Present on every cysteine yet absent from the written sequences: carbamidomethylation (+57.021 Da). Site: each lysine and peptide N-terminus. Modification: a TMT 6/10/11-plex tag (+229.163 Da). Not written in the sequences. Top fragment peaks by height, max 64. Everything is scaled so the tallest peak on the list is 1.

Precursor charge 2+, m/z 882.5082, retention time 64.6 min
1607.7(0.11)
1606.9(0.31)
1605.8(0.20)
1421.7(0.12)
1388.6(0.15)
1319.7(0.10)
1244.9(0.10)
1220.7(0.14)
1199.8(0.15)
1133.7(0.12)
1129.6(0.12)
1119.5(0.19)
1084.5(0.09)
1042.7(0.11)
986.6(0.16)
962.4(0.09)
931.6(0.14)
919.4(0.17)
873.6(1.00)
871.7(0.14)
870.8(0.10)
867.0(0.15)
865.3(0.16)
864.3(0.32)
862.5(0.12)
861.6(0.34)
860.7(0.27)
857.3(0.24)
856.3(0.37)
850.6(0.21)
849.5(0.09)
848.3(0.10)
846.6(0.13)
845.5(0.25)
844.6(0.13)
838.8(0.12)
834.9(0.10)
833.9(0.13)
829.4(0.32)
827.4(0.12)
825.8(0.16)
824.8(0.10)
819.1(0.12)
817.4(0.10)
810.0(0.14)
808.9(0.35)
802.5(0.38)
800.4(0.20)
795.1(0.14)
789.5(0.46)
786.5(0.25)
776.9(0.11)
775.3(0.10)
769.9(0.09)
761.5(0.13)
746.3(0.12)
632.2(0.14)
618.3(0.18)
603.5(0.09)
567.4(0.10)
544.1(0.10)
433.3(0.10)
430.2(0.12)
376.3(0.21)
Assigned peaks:
  873.6 p-H2O 2+
  845.5 b6
  376.3 y1
  1119.5 y8
  919.4 y6
  1388.6 b11
  1220.7 y9
  846.6 b6 iso1
  746.3 b5
  430.2 y2-NH3
  827.4 b6-H2O
  817.4 a6
  544.1 b3
  1319.7 y10
Leading candidate: SQVTTVCQALAK
How sure: firm, 99%
PTMs: only the fixed ones | Elemental formula: C70[13C]8H136N18[15N]2O23S | Mass error: +0.1 ppm | Cleavages seen: 6 of 11 | Source protein: Palmitoyl-protein thioesterase 1 (PPT1, P50897) | Species: Homo sapiens | Precursor neutral mass: 1763.002 Da | Termini: one end was not made by the enzyme | Residues whose order the peaks leave open: S1-Q2, C7-A11

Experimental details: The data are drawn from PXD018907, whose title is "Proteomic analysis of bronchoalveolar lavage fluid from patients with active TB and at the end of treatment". The analysed material came from Homo sapiens. Experimental condition: material: bronchoalveolar lavage fluid supernatant; mixed groups: active TB pretreatment and end of treatment in one TMT set; extract: albumin and IgG depleted, C18 StageTip fractionated peptides; fraction: fraction 7. enzyme=trypsin. Measured on Orbitrap Fusion Lumos (CID). Expect fragment mass errors of up to 0.5 m/z.